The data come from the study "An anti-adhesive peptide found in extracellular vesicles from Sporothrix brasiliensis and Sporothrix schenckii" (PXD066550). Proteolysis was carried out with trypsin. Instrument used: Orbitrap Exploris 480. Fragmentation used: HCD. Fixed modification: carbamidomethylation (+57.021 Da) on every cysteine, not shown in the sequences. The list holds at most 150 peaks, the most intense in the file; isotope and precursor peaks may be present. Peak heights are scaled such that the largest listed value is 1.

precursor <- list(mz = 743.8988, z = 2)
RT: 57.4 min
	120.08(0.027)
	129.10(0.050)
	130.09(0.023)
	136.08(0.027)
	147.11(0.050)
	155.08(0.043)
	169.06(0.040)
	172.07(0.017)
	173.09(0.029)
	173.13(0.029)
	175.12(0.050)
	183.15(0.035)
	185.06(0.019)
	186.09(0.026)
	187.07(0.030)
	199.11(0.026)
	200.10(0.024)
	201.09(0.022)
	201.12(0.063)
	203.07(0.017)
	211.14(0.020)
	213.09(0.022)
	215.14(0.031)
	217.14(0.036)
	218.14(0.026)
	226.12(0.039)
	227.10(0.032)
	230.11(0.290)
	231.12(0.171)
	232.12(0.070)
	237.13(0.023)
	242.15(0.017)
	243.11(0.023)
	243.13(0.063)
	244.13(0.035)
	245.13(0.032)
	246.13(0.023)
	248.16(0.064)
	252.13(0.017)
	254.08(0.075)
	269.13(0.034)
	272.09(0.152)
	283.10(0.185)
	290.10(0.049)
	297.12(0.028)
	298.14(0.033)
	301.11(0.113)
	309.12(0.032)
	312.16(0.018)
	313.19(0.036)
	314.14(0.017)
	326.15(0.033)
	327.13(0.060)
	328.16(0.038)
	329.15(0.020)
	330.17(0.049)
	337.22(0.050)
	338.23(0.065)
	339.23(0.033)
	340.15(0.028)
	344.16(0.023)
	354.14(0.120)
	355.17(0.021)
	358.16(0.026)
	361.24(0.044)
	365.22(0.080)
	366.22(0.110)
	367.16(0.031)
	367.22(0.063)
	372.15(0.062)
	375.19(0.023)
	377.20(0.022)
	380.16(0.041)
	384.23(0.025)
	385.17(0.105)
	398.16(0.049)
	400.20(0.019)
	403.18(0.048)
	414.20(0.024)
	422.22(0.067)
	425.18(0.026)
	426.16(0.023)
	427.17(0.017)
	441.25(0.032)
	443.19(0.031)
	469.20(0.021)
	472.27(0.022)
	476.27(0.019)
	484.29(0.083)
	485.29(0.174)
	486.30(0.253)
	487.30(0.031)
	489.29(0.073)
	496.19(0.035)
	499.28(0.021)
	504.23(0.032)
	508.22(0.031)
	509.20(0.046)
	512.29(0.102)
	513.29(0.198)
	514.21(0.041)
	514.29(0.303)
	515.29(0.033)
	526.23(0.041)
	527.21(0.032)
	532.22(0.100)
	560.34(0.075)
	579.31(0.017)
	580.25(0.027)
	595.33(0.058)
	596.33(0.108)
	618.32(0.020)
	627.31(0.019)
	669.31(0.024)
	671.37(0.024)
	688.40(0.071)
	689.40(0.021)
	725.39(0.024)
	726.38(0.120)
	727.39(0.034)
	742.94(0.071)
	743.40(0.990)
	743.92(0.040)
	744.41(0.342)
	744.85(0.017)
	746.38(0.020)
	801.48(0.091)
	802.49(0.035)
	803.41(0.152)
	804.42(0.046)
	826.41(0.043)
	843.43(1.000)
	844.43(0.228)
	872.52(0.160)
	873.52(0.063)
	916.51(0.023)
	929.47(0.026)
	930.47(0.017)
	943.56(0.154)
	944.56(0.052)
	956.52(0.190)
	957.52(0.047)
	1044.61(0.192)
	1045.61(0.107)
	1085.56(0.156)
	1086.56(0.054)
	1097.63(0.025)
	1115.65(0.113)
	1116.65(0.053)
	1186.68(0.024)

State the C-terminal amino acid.
K (lysine).

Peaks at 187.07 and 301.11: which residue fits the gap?
The step is 114.04; asparagine (N) has residue mass 114.04 and matches it.

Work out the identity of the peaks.
147.11 is y(1) +K, 248.16 is y(2) +T, 361.24 is y(3) +I, 560.34 is y(5) +AQ, 688.40 is y(6) +Q, 801.48 is y(7) +L, 872.52 is y(8) +A, 943.56 is y(9) +A, 1044.61 is y(10) +T, 1115.65 is y(11) +A, 1186.68 is y(12) +A, 187.07 is b(2) +EG, 301.11 is b(3) +N, 372.15 is b(4) +A, 443.19 is b(5) +A, 129.10 is y(1)-18, 130.09 is y(1)-17, 671.37 is y(6)-17, 514.29 is y(10)-17(2+), 1097.63 is y(11)-18, 169.06 is b(2)-18, 283.10 is b(3)-18, 354.14 is b(4)-18, 425.18 is b(5)-18, 426.16 is b(5)-17, 526.23 is b(6)-18, 527.21 is b(6)-17, 344.16 is a(4), 226.12 is internal AAT-18, 243.11 is internal GNA, 244.13 is internal AAT, 313.19 is internal ALQ, 328.16 is internal QAQ, 384.23 is internal AALQ, 689.40 is y(6) 13C, 873.52 is y(8) 13C, 944.56 is y(9) 13C, 1045.61 is y(10) 13C, 1116.65 is y(11) 13C

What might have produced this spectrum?
EGNAATAALQAQITK (confidence 99%)